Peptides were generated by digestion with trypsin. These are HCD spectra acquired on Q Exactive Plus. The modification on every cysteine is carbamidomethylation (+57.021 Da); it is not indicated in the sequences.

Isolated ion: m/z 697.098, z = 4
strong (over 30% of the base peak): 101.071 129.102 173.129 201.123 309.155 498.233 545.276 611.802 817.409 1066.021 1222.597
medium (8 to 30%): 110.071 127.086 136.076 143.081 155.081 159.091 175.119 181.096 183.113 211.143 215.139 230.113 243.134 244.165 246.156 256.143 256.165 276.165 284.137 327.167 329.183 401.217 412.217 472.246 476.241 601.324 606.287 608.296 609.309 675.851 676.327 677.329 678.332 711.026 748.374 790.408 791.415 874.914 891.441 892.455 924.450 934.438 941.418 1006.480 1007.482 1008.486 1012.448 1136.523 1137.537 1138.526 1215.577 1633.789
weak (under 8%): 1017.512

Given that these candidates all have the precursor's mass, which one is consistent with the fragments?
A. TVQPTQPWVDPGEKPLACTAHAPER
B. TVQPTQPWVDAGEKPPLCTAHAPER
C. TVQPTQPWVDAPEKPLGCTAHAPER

Option: A; peptide: TVQPTQPWVDPGEKPLACTAHAPER.

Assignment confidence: confident
Explained peaks: 175.119 [y1]; 401.217 [y3]; 472.246 [y4]; 609.309 [y5]; 941.418 [y8]; 1012.448 [y9]; 1222.597 [y11]; 611.802 [y11++]; 675.851 [y12++]; 1633.789 [y15]; 817.409 [y15++]; 545.276 [y15+++]; 874.914 [y16++]; 924.450 [y17++]; 1017.512 [y18++]; 1066.021 [y19++]; 711.026 [y19+++]; 201.123 [b2]; 329.183 [b3]; 1008.486 [y18-H2O++]; 183.113 [b2-H2O]; 173.129 [a2]; 127.086 [internal-PG-CO]; 155.081 [internal-PG]; 211.143 [internal-PL]; 230.113 [internal-TQ]; 256.143 [internal-PW-CO]; 284.137 [internal-PW]; 309.155 [internal-QPT-H2O]; 327.167 [internal-QPT]; 412.217 [internal-PGEK]; 498.233 [internal-PWVD]; 101.071 [immonium Q]; 110.071 [immonium H]; 159.091 [immonium W]